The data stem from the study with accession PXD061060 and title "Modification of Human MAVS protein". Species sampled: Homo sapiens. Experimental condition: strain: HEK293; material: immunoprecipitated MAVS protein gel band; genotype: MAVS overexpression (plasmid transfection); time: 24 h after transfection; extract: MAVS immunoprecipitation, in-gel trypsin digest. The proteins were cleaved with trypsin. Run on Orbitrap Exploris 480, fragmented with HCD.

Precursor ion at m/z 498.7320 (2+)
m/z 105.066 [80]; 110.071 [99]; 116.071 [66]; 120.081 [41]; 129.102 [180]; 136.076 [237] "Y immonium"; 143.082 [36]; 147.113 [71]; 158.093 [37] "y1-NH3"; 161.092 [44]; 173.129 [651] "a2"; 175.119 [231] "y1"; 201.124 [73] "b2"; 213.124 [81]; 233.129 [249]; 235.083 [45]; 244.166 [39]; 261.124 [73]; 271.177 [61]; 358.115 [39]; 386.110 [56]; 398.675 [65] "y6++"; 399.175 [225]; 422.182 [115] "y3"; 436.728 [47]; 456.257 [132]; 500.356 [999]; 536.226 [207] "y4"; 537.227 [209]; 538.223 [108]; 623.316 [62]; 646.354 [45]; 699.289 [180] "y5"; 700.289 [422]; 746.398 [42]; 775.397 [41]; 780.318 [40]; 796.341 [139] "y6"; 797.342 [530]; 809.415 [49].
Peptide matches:
- SIPYNSC(+57.02)R (0.99)
Chemical formula: C41H65N13O14S; Explained intensity: 31%; Protein: Mitochondrial antiviral-signaling protein (MAVS, Q7Z434); Residues: 127-134